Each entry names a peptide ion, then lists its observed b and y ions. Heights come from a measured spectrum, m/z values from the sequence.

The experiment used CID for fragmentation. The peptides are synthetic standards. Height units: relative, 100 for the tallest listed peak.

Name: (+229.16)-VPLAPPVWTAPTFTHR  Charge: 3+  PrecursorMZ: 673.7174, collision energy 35
- 312.178 | 1 y(2);
- 329.239 | 7 b(1);
- 379.701 | 10 y(6)^2;
- 413.226 | 3 y(3);
- 415.219 | 9 y(7)^2;
- 465.743 | 5 y(8)^2;
- 539.375 | 5 b(3);
- 558.783 | 15 y(9)^2;
- 560.294 | 5 y(4);
- 608.317 | 2 y(10)^2;
- 610.413 | 87 b(4);
- 656.844 | 1 y(11)^2;
- 661.342 | 7 y(5);
- 705.370 | 47 y(12)^2;
- 707.465 | 4 b(5);
- 740.888 | 2 y(13)^2;
- 758.394 | 100 y(6);
- 829.432 | 23 y(7);
- 845.957 | 9 y(15)^2;
- 903.586 | 37 b(7);
- 923.017 | 3 b(15)^2;
- 930.479 | 19 y(8);
- 1089.666 | 3 b(8);
- 1116.558 | 8 y(9);
- 1190.714 | 2 b(9);
- 1261.751 | 3 b(10);
- 1312.680 | 2 y(11)

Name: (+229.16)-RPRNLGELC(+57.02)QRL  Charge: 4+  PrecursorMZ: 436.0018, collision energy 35
- 193.639 | 2 b(1)^2;
- 242.166 | 4 b(2)^2;
- 251.828 | 4 b(4)^3;
- 288.203 | 8 y(2);
- 289.522 | 4 b(5)^3;
- 308.529 | 12 b(6)^3;
- 345.192 | 6 y(5)^2;
- 351.544 | 100 b(7)^3;
- 377.238 | 2 b(4)^2;
- 389.238 | 35 b(8)^3;
- 409.713 | 2 y(6)^2;
- 416.262 | 27 y(3);
- 442.582 | 8 b(9)^3;
- 462.290 | 8 b(6)^2;
- 485.268 | 6 b(10)^3;
- 526.812 | 51 b(7)^2;
- 537.302 | 6 b(11)^3;
- 576.292 | 45 y(4);
- 583.354 | 16 b(8)^2;
- 678.364 | 6 y(11)^2;
- 689.376 | 10 y(5)

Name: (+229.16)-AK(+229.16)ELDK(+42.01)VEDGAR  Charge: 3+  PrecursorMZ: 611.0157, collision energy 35
- 175.119 | 2 y(1);
- 301.207 | 2 b(1);
- 303.178 | 31 y(3);
- 329.736 | 2 b(2)^2;
- 394.258 | 16 b(3)^2;
- 418.204 | 7 y(4);
- 450.800 | 8 b(4)^2;
- 508.313 | 56 b(5)^2;
- 522.770 | 1 y(9)^2;
- 547.247 | 6 y(5);
- 587.291 | 2 y(10)^2;
- 593.366 | 28 b(6)^2;
- 642.900 | 23 b(7)^2;
- 646.315 | 4 y(6);
- 707.421 | 19 b(8)^2;
- 764.935 | 100 b(9)^2;
- 765.920 | 27 y(11)^2;
- 787.508 | 2 b(3);
- 793.445 | 14 b(10)^2;
- 816.421 | 25 y(7);
- 828.964 | 12 b(11)^2;
- 931.448 | 4 y(8);
- 1015.619 | 2 b(5);
- 1044.532 | 3 y(9)

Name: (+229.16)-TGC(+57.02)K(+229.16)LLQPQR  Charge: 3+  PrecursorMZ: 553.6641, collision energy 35
- 175.119 | 7 y(1);
- 303.178 | 2 y(2);
- 331.218 | 3 b(1);
- 400.230 | 10 y(3);
- 453.268 | 14 b(4)^2;
- 509.810 | 30 b(5)^2;
- 528.289 | 8 y(4);
- 566.352 | 30 b(6)^2;
- 630.381 | 100 b(7)^2;
- 636.376 | 2 y(8)^2;
- 641.373 | 4 y(5);
- 664.887 | 16 y(9)^2;
- 678.907 | 1 b(8)^2;
- 742.937 | 43 b(9)^2;
- 754.457 | 24 y(6);
- 1131.696 | 1 b(6)